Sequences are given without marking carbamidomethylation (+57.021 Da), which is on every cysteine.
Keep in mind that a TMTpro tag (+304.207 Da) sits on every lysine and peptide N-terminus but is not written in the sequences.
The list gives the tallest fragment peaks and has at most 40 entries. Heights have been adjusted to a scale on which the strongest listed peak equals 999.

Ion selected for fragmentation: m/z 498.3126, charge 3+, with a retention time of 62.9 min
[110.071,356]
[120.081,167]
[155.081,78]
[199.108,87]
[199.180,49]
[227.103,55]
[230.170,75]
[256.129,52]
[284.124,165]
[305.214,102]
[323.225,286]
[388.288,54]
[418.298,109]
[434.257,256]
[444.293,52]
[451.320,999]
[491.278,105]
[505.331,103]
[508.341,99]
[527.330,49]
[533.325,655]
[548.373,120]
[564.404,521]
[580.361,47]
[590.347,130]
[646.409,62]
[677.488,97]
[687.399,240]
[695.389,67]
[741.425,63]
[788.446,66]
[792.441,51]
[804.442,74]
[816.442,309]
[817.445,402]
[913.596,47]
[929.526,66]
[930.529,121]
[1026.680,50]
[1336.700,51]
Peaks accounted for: 451.320 y(1), 564.404 y(2), 677.488 y(3), 434.257 b(1), 533.325 b(2), 687.399 b(4), 816.442 b(5), 929.526 b(6), 505.331 a(2), 788.446 a(5), 155.081 internal PG, 284.124 internal PGE, 305.214 intact tag
Shortlist: {"EVPGELIK": 0.99}
Molecular formula: C56[13C]14H119N11[15N]4O19
Calculated mass: 1491.9158 Da
Explained intensity: 56%
Bonds covered: 6 of 7
Source protein: Dedicator of cytokinesis 11 (Dock11, A0A0G2JV16)
Location: 844-851
Taxon: Rattus norvegicus
Residues the ladder does not order: P3-G4

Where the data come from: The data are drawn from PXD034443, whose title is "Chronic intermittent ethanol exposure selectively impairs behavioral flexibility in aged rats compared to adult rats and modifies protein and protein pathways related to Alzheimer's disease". Material from Rattus norvegicus was analysed. Digested with trypsin. The instrument was Q Exactive HF.